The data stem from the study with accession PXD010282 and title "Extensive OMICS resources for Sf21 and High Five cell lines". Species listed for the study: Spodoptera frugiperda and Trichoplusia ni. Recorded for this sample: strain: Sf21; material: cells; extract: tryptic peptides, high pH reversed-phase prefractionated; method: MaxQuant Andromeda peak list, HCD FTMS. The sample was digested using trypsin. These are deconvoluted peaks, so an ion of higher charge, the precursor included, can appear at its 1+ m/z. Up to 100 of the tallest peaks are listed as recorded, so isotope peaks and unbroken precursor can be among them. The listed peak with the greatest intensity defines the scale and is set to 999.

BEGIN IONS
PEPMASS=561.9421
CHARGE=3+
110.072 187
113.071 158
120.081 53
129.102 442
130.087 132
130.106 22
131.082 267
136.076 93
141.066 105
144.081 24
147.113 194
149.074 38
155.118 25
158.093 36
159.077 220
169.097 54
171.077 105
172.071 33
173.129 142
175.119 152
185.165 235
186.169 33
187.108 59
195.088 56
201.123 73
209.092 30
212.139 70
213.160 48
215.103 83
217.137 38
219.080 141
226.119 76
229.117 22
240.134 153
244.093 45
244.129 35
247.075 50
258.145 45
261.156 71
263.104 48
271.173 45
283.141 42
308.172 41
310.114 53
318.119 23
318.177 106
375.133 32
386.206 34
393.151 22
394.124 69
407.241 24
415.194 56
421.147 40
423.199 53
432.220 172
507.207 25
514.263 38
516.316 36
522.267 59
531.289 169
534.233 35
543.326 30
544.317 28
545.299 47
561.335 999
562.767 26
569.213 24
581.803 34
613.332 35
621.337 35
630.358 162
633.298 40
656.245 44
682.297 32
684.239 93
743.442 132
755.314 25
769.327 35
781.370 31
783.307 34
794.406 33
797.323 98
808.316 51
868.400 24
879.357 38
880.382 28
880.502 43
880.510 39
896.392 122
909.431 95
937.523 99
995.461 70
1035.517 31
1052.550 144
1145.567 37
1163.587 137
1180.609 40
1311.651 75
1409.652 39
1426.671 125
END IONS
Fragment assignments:
| m/z | ion |
|---|---|
| 110.072 | Imm-H |
| 129.102 | y1-H2O |
| 130.087 | y1-NH3 |
| 130.106 | y1-H2O 13C |
| 131.082 | y2(2+) |
| 141.066 | b2-H2O |
| 147.113 | y1 |
| 159.077 | b2 |
| 172.071 | internal-NG |
| 173.129 | internal-TV-CO |
| 185.165 | internal-LV-CO |
| 186.169 | internal-LV-CO 13C |
| 187.108 | internal-VD-CO |
| 195.088 | internal-GH |
| 201.123 | internal-TV |
| 213.160 | internal-LV |
| 215.103 | internal-VD |
| 219.080 | internal-DM-CO |
| 240.134 | b3-H2O |
| 244.093 | internal-QD |
| 244.129 | y2-NH3 |
| 247.075 | internal-DM |
| 258.145 | b3 |
| 261.156 | y2 |
| 308.172 | internal-GHL |
| 310.114 | internal-DGH |
| 318.177 | y3 |
| 375.133 | internal-DMQ |
| 407.241 | internal-GHLV |
| 415.194 | y4-NH3 |
| 423.199 | internal-DGHL |
| 432.220 | y4 |
| 514.263 | y5-NH3 |
| 531.289 | y5 |
| 581.803 | y11-H2O(2+) |
| 613.332 | y6-NH3 |
| 630.358 | y6 |
| 743.442 | y7 |
| 880.502 | y8 |
| 937.523 | y9 |
| 1035.517 | y10-NH3 |
| 1052.550 | y10 |
| 1163.587 | y11-NH3 |
| 1180.609 | y11 |
| 1311.651 | y12 |
| 1409.652 | y13-NH3 |
| 1426.671 | y13 |
Putative IDs:
* GTVDMQDGHLVVNGNK (near certain, 99%)
Mods: none | Chemical formula: C69H114N22O25S | Monoisotopic mass: 1682.8046 Da | Protein match: Glyceraldehyde-3-phosphate dehydrogenase (GAPDH, M4Q0P2) | Organism: Spodoptera frugiperda | Order not fixed by the main ion series: G1-T2